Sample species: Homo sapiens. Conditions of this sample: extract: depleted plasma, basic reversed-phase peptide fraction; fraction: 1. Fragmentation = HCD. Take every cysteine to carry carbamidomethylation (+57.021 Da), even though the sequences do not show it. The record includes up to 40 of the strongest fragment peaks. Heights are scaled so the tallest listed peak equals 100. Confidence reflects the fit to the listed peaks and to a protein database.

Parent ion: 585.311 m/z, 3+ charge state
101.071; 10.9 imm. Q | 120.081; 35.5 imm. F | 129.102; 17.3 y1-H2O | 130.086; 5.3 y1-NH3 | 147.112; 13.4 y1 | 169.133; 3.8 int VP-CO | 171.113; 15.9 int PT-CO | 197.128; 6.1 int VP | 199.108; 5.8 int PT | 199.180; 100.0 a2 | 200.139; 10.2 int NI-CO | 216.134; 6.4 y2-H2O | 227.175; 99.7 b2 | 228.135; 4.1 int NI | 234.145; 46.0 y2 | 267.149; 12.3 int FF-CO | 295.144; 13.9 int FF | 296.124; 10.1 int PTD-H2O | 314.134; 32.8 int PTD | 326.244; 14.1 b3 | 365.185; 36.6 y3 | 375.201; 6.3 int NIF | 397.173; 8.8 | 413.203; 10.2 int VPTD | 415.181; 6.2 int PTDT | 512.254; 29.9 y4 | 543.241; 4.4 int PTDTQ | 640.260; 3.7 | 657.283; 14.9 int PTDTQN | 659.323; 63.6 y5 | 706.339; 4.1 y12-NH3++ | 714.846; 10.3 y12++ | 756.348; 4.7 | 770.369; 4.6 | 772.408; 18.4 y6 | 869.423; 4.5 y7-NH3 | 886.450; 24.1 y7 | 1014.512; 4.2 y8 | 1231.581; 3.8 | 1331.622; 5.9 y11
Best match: IIVPTDTQNIFFMSK, 99%
PTMs: none
Molecular formula: C81H128N18O23S
Monoisotopic mass: 1752.9120 Da
Matched intensity: 97%
Bond coverage: 11 of 14
Source protein: Alpha-1-antichymotrypsin (SERPINA3, P01011)
Residues the ladder does not order: T5-T7